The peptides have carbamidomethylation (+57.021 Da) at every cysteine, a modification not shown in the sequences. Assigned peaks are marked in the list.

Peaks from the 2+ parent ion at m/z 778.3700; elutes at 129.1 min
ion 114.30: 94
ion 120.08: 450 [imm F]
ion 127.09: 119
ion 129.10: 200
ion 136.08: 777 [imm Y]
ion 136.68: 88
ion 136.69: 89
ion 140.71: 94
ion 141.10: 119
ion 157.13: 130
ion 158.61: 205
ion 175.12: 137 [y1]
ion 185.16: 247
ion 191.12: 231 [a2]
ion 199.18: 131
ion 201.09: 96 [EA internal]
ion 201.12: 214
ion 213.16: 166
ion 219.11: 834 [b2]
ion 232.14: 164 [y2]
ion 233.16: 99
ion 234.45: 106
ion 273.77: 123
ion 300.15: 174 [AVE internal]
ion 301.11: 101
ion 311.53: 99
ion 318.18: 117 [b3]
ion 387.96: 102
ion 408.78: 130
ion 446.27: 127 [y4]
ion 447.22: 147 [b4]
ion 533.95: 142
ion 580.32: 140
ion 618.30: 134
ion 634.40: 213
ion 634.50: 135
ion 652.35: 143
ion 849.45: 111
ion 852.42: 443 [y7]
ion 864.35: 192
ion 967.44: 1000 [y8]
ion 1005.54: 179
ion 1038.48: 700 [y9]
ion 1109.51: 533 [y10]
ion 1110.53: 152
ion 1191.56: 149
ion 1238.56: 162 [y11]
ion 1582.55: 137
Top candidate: FAVEAAN[+0.9840]YQDTIGR (confidence 99%)
Theoretical neutral mass: 1554.7314 Da; Intensity explained: 58%; From protein: Vimentin (VIM, P08670); Organism: Homo sapiens; Measured neutral mass: 1554.725 Da; Order not shown by the fragments: F1-A2, Y8-D10, T11-I12

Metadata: Taxon: Homo sapiens. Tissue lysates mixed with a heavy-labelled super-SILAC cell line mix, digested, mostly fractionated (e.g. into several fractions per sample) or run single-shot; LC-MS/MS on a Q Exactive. These are HCD spectra.